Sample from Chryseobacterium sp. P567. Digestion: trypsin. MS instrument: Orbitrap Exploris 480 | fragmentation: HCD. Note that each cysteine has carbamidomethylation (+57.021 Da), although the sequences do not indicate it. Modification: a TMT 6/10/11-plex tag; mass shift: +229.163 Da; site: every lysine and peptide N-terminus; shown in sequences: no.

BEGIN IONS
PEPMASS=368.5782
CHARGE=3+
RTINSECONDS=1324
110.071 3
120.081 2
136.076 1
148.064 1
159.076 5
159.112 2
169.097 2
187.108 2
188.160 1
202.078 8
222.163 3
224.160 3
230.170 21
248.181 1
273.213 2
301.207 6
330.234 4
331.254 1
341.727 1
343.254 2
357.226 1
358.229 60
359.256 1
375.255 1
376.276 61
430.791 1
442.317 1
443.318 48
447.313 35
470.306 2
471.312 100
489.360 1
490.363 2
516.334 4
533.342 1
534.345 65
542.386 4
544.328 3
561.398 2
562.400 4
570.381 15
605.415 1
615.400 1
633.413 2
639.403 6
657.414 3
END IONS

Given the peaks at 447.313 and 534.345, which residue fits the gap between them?
A residue mass of 87.032, that of serine (S), matches the observed gap of 87.032.

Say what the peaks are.
y1 376.276, y2 447.313, y2++ 224.160, y3 534.345, y4 633.413, b1 301.207, b2 358.229, b3 471.312, b4 570.381, b5 657.414, y3-H2O 516.334, y4-H2O 615.400, b5-H2O 639.403, a1 273.213, a2 330.234, a3 443.318, a4 542.386, internal SA 159.076, internal VS-CO 159.112, internal VS-H2O 169.097, internal VS 187.108, tag ion 230.170

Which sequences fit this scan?
AGIVSAK [0.95]; alternatively AGLVSAK [0.05]
Mass alone cannot separate the I and L versions.

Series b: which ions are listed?
b1, b2, b3, b4 and b5.